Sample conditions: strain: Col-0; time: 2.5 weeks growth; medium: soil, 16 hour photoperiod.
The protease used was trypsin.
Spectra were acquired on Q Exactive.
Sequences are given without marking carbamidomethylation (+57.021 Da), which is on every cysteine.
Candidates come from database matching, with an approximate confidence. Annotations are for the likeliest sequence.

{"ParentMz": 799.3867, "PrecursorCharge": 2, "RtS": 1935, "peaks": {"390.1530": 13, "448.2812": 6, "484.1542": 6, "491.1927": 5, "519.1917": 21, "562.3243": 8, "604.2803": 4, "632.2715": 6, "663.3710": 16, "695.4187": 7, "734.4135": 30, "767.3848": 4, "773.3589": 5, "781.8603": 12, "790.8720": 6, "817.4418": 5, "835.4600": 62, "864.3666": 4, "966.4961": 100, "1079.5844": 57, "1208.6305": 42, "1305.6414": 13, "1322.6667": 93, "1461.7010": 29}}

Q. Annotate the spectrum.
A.
- 448.2812: y4
- 491.1927: a4
- 519.1917: b4
- 562.3243: y5
- 604.2803: a5
- 632.2715: b5
- 663.3710: y6
- 734.4135: y7
- 767.3848: precursor-CH4SO++
- 790.8720: precursor-NH3++
- 817.4418: y8-H2O
- 835.4600: y8
- 864.3666: b7
- 966.4961: y9
- 1079.5844: y10
- 1208.6305: y11
- 1305.6414: y12-NH3
- 1322.6667: y12

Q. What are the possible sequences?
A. {"M(ox)QNELMTATNSLTK": 0.99}

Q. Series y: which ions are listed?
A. y4, y5, y6, y7, y8, y9, y10, y11 and y12.

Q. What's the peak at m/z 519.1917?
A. What appears at m/z 519.1917 is b4, namely the first 4 residues (MQNE), charge 1+.

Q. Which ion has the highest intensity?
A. The ion observed at m/z 966.4961 is y9. It represents the last 9 residues (MTATNSLTK), charge 1+.

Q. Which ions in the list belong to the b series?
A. b4, b5 and b7.